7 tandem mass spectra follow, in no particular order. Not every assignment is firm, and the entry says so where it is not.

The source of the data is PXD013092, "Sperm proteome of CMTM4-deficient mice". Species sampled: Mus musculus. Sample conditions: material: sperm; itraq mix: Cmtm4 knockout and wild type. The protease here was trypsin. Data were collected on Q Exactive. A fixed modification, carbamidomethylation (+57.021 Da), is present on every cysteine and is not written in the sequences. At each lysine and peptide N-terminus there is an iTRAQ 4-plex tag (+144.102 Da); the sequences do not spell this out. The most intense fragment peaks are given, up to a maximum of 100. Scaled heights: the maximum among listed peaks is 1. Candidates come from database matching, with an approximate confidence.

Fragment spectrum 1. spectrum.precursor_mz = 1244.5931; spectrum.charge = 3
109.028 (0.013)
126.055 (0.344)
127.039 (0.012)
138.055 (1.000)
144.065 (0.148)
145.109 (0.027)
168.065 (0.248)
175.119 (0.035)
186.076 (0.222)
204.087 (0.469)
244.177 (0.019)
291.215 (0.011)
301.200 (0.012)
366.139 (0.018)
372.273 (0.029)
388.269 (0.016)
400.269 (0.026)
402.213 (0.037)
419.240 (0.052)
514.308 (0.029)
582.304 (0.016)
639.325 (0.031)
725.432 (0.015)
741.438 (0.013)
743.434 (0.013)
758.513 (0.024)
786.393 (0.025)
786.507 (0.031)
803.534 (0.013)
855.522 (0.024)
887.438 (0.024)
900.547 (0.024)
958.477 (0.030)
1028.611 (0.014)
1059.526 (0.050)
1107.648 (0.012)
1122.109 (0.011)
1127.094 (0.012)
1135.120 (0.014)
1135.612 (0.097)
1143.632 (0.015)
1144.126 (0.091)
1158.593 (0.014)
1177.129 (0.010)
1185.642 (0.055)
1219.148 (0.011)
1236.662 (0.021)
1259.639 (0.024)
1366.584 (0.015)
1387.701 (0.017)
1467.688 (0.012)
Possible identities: none found

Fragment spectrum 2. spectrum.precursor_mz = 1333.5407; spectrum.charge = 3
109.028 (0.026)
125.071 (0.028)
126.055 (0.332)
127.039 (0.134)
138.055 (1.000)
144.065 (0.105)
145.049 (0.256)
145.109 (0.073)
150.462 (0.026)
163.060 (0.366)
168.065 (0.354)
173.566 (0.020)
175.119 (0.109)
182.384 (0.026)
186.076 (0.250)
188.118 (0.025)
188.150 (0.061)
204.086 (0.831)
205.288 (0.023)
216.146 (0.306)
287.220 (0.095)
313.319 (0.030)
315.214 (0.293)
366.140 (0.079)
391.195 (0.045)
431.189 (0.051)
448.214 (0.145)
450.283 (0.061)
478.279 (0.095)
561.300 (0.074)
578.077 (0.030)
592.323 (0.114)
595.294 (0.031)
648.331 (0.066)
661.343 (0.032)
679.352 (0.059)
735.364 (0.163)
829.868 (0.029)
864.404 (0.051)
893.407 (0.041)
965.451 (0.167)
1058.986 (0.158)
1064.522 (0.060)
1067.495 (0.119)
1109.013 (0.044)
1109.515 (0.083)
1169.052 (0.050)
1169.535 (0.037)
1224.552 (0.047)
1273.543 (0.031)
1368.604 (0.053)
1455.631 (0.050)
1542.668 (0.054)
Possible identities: not identified

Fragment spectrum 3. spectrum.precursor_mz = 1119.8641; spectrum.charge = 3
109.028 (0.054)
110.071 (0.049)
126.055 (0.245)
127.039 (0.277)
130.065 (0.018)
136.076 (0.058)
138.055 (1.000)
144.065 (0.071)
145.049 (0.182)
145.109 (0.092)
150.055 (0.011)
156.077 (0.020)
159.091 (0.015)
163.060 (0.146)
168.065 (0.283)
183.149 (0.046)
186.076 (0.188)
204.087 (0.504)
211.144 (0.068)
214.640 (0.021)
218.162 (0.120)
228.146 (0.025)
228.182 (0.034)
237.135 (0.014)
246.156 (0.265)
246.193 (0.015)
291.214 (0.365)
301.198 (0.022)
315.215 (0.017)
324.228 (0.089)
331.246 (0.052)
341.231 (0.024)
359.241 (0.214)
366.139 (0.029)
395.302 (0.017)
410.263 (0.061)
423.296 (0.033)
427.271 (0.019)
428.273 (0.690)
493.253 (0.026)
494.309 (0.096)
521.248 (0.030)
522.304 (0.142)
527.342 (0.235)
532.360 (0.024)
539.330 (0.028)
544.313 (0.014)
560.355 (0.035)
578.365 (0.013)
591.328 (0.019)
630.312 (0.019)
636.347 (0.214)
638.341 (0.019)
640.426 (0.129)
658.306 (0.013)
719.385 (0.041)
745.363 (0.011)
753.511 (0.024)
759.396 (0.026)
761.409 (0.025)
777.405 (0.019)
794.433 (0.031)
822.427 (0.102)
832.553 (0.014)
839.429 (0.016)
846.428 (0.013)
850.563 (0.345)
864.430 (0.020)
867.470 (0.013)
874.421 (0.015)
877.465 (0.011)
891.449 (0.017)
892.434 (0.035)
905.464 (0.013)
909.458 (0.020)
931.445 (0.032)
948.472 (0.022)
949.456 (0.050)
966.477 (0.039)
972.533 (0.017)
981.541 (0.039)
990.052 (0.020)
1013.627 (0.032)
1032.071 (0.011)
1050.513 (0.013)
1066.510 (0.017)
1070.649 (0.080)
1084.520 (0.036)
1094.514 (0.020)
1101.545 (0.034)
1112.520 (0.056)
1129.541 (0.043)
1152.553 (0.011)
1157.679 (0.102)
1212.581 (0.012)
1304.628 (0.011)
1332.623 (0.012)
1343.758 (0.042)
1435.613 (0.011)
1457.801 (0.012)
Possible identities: not identified

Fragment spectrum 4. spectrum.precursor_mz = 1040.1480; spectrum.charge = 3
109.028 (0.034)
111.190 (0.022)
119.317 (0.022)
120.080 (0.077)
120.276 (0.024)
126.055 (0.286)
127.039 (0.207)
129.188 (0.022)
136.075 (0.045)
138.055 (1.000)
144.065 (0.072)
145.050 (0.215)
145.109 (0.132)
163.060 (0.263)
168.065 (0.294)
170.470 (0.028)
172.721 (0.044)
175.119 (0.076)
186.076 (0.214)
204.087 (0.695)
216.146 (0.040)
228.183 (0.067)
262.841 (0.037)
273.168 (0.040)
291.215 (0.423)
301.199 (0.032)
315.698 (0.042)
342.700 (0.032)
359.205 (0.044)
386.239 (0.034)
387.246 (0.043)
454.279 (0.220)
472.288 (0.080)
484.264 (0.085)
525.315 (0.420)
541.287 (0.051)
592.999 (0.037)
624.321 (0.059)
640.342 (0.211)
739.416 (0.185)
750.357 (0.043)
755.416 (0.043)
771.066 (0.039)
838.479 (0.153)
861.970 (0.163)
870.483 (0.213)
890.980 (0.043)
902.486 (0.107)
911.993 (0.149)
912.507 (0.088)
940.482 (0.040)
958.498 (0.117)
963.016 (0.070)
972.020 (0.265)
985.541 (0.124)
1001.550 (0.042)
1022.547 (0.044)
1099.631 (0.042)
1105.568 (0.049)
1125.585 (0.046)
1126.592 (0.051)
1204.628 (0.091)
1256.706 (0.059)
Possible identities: {"AGPN[+1378.4757]GTLFVVDAYK": "90%"}
Formula: C127[13C]6H212N20[15N]2O62; Calculated mass: 3117.4254 Da; Backbone bonds with an ion: 11 of 13
Annotated peaks: [(138.055, "HexNAc fragment oxonium"), (204.087, "HexNAc oxonium"), (291.215, "y1+"), (525.315, "y3+"), (168.065, "HexNAc-2H2O oxonium"), (972.020, "Y1++"), (454.279, "y2+"), (186.076, "HexNAc-H2O oxonium"), (870.483, "Y0++"), (640.342, "y4+"), (739.416, "y5+"), (838.479, "y6+"), (145.109, "intact tag"), (985.541, "y7+"), (902.486, "b8+"), (484.264, "b4+"), (120.080, "Imm-F"), (144.065, "HexNAc fragment oxonium"), (1256.706, "y10+"), (624.321, "b6-H2O+"), (541.287, "b5+"), (136.075, "Imm-Y"), (755.416, "b7+"), (1001.550, "b9+"), (216.146, "b1+"), (273.168, "b2+")]

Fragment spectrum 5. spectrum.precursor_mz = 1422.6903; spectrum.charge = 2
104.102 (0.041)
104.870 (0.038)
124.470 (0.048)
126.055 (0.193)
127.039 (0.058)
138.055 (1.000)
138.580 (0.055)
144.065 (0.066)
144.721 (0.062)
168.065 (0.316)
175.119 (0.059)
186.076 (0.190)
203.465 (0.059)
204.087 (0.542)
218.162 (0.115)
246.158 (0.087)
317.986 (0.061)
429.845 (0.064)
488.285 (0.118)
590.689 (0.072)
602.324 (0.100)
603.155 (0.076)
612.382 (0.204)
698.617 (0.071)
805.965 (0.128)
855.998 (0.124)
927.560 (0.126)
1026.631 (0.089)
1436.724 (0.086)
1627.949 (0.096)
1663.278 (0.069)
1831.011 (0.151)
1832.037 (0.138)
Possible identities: {"TLEN[+1216.4229]VTTLPNILR": "90%"}
Formula: C115[13C]3H202N21[15N]O57; Calculated mass: 2843.3655 Da; Backbone bonds with an ion: 6 of 12
Annotated peaks: [(138.055, "HexNAc fragment oxonium"), (204.087, "HexNAc oxonium"), (168.065, "HexNAc-2H2O oxonium"), (612.382, "y5+"), (186.076, "HexNAc-H2O oxonium"), (1831.011, "Y1+"), (927.560, "y8+"), (488.285, "b3+"), (218.162, "a1+"), (602.324, "b4+"), (1627.949, "Y0+"), (1026.631, "y9+"), (246.158, "b1+"), (144.065, "HexNAc fragment oxonium"), (175.119, "y1+")]

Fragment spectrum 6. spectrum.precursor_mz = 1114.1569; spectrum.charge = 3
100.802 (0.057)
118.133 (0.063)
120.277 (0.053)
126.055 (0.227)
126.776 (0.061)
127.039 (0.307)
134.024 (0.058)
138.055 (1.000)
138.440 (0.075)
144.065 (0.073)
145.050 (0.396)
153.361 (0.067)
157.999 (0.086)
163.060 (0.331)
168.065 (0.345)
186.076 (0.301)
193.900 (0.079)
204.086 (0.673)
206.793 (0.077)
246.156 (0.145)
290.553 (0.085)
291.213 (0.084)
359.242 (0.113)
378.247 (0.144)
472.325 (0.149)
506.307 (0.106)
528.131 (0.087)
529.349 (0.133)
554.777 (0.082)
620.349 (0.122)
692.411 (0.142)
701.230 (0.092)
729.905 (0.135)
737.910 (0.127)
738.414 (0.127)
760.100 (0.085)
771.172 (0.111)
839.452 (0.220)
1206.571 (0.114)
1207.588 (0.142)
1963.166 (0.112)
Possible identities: {"TLLGYYN[+1864.6342]QSK selected as M+1": "90%"}
Formula: C132[13C]6H223N17[15N]2O74; Calculated mass: 3338.4413 Da; Backbone bonds with an ion: 9 of 9
Annotated peaks: [(138.055, "HexNAc fragment oxonium"), (204.086, "HexNAc oxonium"), (168.065, "HexNAc-2H2O oxonium"), (186.076, "HexNAc-H2O oxonium"), (839.452, "Y1++"), (472.325, "b3+"), (246.156, "b1+"), (378.247, "y2+"), (692.411, "b5+"), (529.349, "b4+"), (738.414, "Y0++ isotope"), (737.910, "Y0++"), (620.349, "y4+"), (359.242, "b2+"), (506.307, "y3+"), (291.213, "y1+"), (144.065, "HexNAc fragment oxonium")]

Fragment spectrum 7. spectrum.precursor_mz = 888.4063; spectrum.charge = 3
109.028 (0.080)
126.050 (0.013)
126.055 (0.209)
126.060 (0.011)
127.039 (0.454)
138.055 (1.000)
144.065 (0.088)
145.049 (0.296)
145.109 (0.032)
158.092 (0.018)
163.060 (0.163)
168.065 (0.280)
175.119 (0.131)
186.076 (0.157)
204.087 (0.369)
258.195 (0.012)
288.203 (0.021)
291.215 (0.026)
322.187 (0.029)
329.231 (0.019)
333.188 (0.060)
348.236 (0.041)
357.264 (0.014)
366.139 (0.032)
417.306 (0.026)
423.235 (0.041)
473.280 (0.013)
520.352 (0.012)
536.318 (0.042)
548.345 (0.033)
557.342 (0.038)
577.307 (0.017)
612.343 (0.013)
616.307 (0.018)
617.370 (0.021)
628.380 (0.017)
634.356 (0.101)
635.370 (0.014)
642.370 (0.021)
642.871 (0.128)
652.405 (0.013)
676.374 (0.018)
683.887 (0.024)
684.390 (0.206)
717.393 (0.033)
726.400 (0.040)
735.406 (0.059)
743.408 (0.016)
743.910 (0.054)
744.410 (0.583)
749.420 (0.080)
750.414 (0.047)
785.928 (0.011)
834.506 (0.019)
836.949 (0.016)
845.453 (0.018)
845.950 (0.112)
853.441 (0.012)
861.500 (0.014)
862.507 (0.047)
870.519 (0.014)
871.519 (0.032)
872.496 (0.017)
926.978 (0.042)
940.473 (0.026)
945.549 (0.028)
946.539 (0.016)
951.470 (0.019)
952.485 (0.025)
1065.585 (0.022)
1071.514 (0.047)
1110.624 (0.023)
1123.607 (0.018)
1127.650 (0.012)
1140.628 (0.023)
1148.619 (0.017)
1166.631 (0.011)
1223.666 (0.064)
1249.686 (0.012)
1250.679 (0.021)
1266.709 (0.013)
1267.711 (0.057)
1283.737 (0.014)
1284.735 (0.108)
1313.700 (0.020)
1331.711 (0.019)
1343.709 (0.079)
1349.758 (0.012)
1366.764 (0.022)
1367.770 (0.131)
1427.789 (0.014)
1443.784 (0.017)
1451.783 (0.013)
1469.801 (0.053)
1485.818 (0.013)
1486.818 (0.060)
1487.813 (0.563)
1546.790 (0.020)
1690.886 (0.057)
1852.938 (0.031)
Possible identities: {"KMSN[+1378.4757]ITFR": "90%"}
Formula: C103[13C]6H183N17[15N]2O54S; Calculated mass: 2662.2021 Da; Backbone bonds with an ion: 6 of 7
Annotated peaks: [(138.055, "HexNAc fragment oxonium"), (744.410, "Y1++"), (1487.813, "Y1+"), (204.087, "HexNAc oxonium"), (168.065, "HexNAc-2H2O oxonium"), (186.076, "HexNAc-H2O oxonium"), (175.119, "y1+"), (642.871, "Y0++"), (845.950, "Y2++"), (1284.735, "Y0+"), (144.065, "HexNAc fragment oxonium"), (749.420, "b4+"), (1690.886, "Y2+"), (862.507, "b5+"), (536.318, "y4+"), (926.978, "Y3++"), (423.235, "y3+"), (548.345, "b2+"), (145.109, "intact tag"), (366.139, "HexHexNAc oxonium"), (1852.938, "Y3+"), (322.187, "y2+"), (945.549, "b6-H2O+"), (417.306, "b1+"), (1110.624, "b7+"), (617.370, "b3-H2O+"), (834.506, "a5+"), (158.092, "y1-NH3+"), (473.280, "b6-H2O++"), (520.352, "a2+")]